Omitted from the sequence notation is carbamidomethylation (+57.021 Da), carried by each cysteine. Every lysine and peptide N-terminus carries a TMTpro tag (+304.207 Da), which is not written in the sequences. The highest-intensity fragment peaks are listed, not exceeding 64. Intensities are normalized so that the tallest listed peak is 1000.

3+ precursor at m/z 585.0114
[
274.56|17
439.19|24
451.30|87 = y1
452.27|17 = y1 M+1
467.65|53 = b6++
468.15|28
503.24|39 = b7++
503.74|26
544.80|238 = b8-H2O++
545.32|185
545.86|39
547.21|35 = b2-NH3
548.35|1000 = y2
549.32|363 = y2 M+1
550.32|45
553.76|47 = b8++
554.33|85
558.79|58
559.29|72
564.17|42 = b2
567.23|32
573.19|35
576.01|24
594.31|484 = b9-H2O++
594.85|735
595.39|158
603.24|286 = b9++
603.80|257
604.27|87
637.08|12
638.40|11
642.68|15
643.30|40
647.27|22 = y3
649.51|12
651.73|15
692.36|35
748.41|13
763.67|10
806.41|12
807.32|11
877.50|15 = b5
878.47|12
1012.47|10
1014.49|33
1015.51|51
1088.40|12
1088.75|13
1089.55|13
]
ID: QMLEAGATVPK (prob. 99%)
Mods: only the fixed ones
Chemical formula: C65[13C]14H135N15[15N]4O22S
Error: +1.3 ppm
Explained intensity: 55%
Bond coverage: 7 of 10
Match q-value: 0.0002
Source protein: Sugar ABC transporter, sugar-binding protein (KY5_1999c, A0A291Q6B2)
Protein's organism: Streptomyces formicae

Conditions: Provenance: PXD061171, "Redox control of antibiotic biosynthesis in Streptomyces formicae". Sample origin: Streptomyces formicae. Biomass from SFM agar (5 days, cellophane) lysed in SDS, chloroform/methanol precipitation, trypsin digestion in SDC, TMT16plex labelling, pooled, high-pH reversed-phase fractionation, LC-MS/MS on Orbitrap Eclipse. Sample conditions: material: whole-cell biomass; medium: SFM agar; time: 5 days growth. Digestion of the proteins employed trypsin. Instrument: Orbitrap Eclipse, CID. Fragment m/z values are accurate only to about 0.5.